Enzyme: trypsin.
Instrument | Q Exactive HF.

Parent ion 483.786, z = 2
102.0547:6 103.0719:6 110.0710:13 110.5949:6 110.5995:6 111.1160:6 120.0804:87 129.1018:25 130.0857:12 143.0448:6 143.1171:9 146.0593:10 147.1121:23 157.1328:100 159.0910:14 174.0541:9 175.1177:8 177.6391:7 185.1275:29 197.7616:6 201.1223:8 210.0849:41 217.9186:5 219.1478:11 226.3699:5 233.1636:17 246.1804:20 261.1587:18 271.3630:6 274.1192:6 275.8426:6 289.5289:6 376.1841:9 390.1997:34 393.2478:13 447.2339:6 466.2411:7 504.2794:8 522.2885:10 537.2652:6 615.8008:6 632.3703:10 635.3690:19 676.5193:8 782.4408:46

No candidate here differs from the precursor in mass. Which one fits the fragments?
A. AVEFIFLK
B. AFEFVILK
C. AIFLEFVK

Option C. Looking at matched b and y ions, we get 1 for A, 1 for B and 7 for C.

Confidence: 99%
Peak annotations: 102.0547: imm. E, 120.0804: imm. F, 129.1018: y1-H2O, 130.0857: y1-NH3, 147.1121: y1, 157.1328: a2, 185.1275: b2, 233.1636: internal-IF-CO, 246.1804: y2, 261.1587: internal-IF, 376.1841: internal-EFV, 390.1997: internal-FLE, 393.2478: y3, 504.2794: y4-H2O, 522.2885: y4, 537.2652: internal-FLEF, 635.3690: y5, 782.4408: y6